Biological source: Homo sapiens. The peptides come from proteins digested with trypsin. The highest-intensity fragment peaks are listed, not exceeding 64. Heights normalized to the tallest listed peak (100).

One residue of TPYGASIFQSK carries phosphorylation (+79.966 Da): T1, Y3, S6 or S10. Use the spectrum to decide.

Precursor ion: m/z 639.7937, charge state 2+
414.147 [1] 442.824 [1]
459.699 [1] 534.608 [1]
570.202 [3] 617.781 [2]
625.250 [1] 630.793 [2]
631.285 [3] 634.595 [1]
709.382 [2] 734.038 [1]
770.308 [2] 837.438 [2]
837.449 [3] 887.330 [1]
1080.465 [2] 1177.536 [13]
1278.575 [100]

The modification is placed on Y3, which gives TPY[+79.9663]GASIFQSK. The modification must be on Y3, not on T1, to fit y9 at 1080.465 and y10 at 1177.536. Looking at b5 at 570.202, y6 at 709.382 and y8 at 837.449, the match is with Y3, not with S6. Evidence: b5 at 570.202, y6 at 709.382 and y8 at 837.449. Fits Y3. Does not fit S10.

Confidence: 99%
What each peak is: parent 1278.58, y10 1177.54, b5 570.20, parent-17^2 631.29, y8 837.45, y6 709.38, y9 1080.47, b7 770.31, parent-18^2 630.79, a3 414.15